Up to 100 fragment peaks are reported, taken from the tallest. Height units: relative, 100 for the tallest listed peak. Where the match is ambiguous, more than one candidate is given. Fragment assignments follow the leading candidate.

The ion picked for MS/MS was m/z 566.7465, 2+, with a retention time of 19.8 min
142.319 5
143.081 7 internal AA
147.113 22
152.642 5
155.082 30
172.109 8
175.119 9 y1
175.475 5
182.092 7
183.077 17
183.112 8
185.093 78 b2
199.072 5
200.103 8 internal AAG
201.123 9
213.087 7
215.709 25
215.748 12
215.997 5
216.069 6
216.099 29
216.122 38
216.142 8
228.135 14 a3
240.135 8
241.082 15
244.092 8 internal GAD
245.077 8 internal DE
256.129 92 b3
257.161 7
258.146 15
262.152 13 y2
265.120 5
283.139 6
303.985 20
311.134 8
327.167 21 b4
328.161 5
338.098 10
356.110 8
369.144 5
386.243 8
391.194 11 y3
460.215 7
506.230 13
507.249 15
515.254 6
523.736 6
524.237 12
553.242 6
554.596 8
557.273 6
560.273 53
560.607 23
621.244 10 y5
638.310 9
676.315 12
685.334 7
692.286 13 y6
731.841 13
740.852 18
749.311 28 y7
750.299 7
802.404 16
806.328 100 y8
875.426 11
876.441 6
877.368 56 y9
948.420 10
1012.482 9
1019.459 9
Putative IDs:
1. [+42.0106]-AAAAGGADDESR [99%]
PTMs: acetylation on the N-terminus
Chemical formula: C43H69N15O21
Theoretical neutral mass: 1131.4792 Da
Explained intensity: 42%
Residues whose order the peaks leave open: A1-A2

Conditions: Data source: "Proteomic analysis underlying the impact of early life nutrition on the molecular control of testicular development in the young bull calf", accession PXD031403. The sample was obtained from Bos taurus. Conditions of this sample: material: testes parenchyma. Digested with trypsin. Fragmentation was carried out by HCD, with Q Exactive as the instrument.